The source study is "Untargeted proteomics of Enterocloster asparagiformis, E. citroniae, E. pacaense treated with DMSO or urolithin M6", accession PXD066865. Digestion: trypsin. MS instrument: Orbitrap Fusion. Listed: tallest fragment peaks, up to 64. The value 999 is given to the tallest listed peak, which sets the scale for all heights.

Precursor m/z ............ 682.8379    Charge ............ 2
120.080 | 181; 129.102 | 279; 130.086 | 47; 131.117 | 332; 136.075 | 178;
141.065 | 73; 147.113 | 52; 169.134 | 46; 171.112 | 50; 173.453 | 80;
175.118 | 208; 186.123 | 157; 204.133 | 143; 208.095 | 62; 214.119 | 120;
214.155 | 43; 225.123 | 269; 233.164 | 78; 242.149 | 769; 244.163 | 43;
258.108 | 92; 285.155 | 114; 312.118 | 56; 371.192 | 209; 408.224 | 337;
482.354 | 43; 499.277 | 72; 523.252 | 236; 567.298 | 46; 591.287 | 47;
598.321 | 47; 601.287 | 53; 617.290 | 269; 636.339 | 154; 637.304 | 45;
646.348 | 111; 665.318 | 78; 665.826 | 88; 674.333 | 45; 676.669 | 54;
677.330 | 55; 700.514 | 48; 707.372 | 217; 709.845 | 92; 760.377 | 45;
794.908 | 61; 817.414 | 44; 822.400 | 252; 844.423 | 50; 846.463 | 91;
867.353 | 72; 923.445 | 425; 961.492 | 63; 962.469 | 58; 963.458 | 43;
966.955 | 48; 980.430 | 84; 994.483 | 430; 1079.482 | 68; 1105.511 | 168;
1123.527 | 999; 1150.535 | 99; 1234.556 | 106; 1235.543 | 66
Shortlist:
1. LQEATDALDGFGK, probability 99%
Modified residues: none
Formula: C59H93N15O22
Theoretical neutral mass: 1363.6620 Da
Bonds covered: 10 of 12
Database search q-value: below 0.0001
Order taken from the database: L1-Q2, G10-F11
Peak labels:
120.080 | 181 imm. F; 129.102 | 279 y1-H2O; 130.086 | 47 y1-NH3; 131.117 | 332 ?; 136.075 | 178 ?;
141.065 | 73 ?; 147.113 | 52 y1; 169.134 | 46 ?; 171.112 | 50 ?; 173.453 | 80 ?;
175.118 | 208 ?; 186.123 | 157 y2-H2O; 204.133 | 143 y2; 208.095 | 62 ?; 214.119 | 120 ?;
214.155 | 43 a2; 225.123 | 269 b2-NH3; 233.164 | 78 ?; 242.149 | 769 b2; 244.163 | 43 ?;
258.108 | 92 QE internal; 285.155 | 114 ?; 312.118 | 56 ?; 371.192 | 209 b3; 408.224 | 337 y4;
482.354 | 43 ?; 499.277 | 72 ?; 523.252 | 236 y5; 567.298 | 46 ?; 591.287 | 47 ?;
598.321 | 47 ?; 601.287 | 53 ?; 617.290 | 269 y12-H2O²⁺; 636.339 | 154 y6; 637.304 | 45 ?;
646.348 | 111 ?; 665.318 | 78 ?; 665.826 | 88 ?; 674.333 | 45 ?; 676.669 | 54 ?;
677.330 | 55 ?; 700.514 | 48 ?; 707.372 | 217 y7; 709.845 | 92 ?; 760.377 | 45 ?;
794.908 | 61 ?; 817.414 | 44 ?; 822.400 | 252 y8; 844.423 | 50 ?; 846.463 | 91 ?;
867.353 | 72 ?; 923.445 | 425 y9; 961.492 | 63 ?; 962.469 | 58 ?; 963.458 | 43 ?;
966.955 | 48 ?; 980.430 | 84 ?; 994.483 | 430 y10; 1079.482 | 68 ?; 1105.511 | 168 y11-H2O;
1123.527 | 999 y11; 1150.535 | 99 ?; 1234.556 | 106 y12-NH3; 1235.543 | 66 ?